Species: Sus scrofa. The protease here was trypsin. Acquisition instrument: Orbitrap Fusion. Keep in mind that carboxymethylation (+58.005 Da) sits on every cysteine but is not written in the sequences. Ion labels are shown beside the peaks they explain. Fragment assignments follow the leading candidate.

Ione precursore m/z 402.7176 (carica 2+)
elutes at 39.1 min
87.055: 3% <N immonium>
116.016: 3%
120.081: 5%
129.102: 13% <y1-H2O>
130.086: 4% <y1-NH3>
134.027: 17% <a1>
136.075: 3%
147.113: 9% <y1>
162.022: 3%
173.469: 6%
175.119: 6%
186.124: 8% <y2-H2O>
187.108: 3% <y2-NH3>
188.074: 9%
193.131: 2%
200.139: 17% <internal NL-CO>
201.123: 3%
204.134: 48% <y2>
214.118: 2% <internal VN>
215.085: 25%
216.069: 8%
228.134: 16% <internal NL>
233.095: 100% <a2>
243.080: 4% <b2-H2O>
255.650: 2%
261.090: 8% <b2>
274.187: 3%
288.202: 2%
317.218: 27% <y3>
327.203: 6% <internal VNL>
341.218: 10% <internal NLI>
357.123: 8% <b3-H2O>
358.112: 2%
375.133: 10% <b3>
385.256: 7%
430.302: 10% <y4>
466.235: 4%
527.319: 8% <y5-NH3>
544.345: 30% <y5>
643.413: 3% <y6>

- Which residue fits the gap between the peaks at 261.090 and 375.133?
  The distance between the peaks is 114.043, which fits the residue mass of asparagine (N), 114.043.

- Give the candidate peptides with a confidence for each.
  1. CVNLIGK, 0.99

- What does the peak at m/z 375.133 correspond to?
  The signal at m/z 375.133 corresponds to b3, namely the first 3 residues (CVN), charge 1+.

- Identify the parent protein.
  Fibrillin-1 (FBN1, Q9TV36), residues 1171 to 1177 (other genes whose proteins hold it: 8).

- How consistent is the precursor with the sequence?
  Calculated m/z: 402.7178; error: -0.6 ppm.

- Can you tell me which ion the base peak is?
  The signal at m/z 233.095 corresponds to a2, namely the first 2 residues (CV), charge 1+, minus CO.